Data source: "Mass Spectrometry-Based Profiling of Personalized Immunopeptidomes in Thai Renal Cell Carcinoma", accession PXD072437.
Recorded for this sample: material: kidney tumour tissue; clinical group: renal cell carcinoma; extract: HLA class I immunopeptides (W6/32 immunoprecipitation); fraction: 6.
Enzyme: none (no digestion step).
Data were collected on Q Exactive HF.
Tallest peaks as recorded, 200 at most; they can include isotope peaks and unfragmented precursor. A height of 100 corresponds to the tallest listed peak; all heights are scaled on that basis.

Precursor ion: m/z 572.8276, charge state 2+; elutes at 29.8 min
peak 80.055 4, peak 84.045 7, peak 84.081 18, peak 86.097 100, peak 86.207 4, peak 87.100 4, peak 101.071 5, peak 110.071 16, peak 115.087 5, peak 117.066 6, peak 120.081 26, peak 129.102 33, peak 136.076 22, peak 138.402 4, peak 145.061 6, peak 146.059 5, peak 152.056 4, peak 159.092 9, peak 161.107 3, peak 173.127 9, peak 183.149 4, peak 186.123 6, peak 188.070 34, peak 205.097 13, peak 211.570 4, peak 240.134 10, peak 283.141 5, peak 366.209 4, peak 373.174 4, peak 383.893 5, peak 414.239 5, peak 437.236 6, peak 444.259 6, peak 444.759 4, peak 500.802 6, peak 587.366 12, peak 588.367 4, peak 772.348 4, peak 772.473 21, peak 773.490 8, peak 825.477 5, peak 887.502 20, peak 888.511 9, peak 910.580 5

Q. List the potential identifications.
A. GSLDGKLRLW 99%

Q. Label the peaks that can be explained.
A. 86.10 -> immonium L/I | 772.47 -> y6 | 887.50 -> y7 | 84.08 -> immonium K-NH3 | 205.10 -> y1 | 587.37 -> y4 | 240.13 -> b3-H2O | 888.51 -> y7 iso1 | 159.09 -> immonium W | 444.26 -> y7++ | 500.80 -> y8++ | 145.06 -> b2 | 186.12 -> GK internal | 117.07 -> a2 | 414.24 -> b8++ | 588.37 -> y4 iso1 | 87.10 -> immonium L/I iso1 | 444.76 -> y7++ iso1 | 373.17 -> b4

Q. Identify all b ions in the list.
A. b2, b4 and b8.

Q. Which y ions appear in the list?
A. y1, y4, y6, y7 and y8.

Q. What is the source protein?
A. WD repeat-containing protein 44 (WDR44, Q5JSH3), residues 666 to 675.